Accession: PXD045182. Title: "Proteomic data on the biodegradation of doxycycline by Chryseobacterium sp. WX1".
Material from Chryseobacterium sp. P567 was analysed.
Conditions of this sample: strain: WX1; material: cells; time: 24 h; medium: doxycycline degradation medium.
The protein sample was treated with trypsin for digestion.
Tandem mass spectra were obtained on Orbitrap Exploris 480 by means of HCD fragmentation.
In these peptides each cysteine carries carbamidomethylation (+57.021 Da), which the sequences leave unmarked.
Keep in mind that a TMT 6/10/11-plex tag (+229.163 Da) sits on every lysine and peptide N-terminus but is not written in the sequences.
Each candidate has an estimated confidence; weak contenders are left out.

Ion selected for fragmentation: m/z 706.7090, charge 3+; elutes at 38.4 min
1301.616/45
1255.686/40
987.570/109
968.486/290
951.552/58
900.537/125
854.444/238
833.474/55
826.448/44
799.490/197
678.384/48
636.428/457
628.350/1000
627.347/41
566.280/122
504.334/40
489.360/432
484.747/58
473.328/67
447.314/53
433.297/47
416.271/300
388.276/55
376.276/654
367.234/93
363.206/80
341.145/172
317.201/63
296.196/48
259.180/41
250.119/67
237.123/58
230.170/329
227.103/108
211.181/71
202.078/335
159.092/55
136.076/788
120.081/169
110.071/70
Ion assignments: 628.350 [b4], 136.076 [immonium Y], 376.276 [y1], 636.428 [y3], 489.360 [y2], 230.170 [whole tag], 416.271 [b2], 968.486 [b7], 854.444 [b6], 799.490 [y4], 341.145 [PEN internal], 120.081 [immonium F], 900.537 [y5], 987.570 [y6], 227.103 [PE internal], 317.201 [b1], 388.276 [a2], 1301.616 [b10-H2O], 826.448 [a6]
ID: SVPDPENYSTYFIK
Assignment confidence: very high, 99%
Precursor error: -1.6 ppm
Intensity explained: 78%
Measured neutral mass: 2117.105 Da
Specificity: one end was not made by the enzyme
Order not fixed by the main ion series: P3-D4, P5-E6